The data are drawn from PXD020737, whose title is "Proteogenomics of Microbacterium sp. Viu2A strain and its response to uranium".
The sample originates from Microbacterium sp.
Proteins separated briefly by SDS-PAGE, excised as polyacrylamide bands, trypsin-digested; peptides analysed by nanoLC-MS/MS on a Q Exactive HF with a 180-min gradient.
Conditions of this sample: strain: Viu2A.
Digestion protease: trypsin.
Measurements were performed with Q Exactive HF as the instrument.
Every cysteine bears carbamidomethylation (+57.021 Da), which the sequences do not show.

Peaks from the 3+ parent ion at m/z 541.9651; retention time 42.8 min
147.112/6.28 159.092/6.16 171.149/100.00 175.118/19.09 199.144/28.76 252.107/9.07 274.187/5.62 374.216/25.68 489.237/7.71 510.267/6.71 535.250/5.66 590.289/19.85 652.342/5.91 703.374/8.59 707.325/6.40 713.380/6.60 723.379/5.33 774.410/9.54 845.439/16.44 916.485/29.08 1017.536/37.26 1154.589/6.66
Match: VVATVHTAAALTDAQR
Posterior probability: 0.99
Precursor error: -0.3 ppm | Matched intensity: 85% | Cleavages seen: 11 of 15 | Residues the ladder does not order: A3-V5, A14-Q15
Peak annotations:
m/z 171.149: a2
m/z 175.118: y1
m/z 199.144: b2
m/z 374.216: y3
m/z 489.237: y4
m/z 590.289: y5
m/z 703.374: y6
m/z 713.380: y14²⁺
m/z 774.410: y7
m/z 845.439: y8
m/z 916.485: y9
m/z 1017.536: y10
m/z 1154.589: y11